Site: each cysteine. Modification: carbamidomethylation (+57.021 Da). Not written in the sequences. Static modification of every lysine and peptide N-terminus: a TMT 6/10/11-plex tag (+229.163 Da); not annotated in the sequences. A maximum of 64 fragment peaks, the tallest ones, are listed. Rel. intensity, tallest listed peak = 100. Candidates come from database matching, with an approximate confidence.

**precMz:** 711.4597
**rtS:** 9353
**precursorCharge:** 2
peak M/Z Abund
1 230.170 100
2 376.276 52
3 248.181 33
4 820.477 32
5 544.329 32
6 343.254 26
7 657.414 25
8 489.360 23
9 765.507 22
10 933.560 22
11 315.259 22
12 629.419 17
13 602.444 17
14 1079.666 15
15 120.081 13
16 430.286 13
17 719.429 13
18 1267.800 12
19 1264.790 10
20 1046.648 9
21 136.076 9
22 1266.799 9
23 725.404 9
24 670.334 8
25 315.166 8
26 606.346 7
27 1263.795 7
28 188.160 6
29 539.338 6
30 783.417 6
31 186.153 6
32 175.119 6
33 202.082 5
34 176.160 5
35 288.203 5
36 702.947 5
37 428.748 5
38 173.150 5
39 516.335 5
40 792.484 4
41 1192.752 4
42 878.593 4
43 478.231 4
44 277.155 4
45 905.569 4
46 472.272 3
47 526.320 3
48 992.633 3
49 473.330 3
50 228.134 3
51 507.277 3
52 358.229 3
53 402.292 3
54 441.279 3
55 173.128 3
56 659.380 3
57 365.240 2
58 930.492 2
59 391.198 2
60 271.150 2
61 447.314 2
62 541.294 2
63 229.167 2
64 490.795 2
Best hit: ISNIYLIK (confident, 99%)
PTMs: only the fixed ones | Molecular formula: C62[13C]8H118N12[15N]2O16 | Theoretical neutral mass: 1420.9059 Da | Precursor error: -0.8 ppm | Matched intensity: 70% | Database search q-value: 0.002 | Measured neutral mass: 1420.905 Da | Peptide ends: one end was not made by the enzyme
Identified fragments: 136.076 -> imm(Y), 202.082 -> SN internal, 228.134 -> NI internal, 230.170 -> cleaved tag, 277.155 -> IY internal, 315.166 -> SNI internal, 315.259 -> a1, 343.254 -> b1, 376.276 -> y1, 391.198 -> NIY internal, 402.292 -> a2, 430.286 -> b2, 478.231 -> SNIY internal, 489.360 -> y2, 516.335 -> a3, 526.320 -> b3-18, 544.329 -> b3, 602.444 -> y3, 629.419 -> a4, 657.414 -> b4, 702.947 -> p-17(2+), 765.507 -> y4, 792.484 -> a5, 820.477 -> b5, 878.593 -> y5, 905.569 -> a6, 933.560 -> b6, 992.633 -> y6, 1046.648 -> b7, 1079.666 -> y7

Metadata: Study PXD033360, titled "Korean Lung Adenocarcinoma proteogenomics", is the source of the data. This sample is of Homo sapiens origin. Proteins were digested with trypsin. How were the spectra acquired? On Q Exactive, using HCD.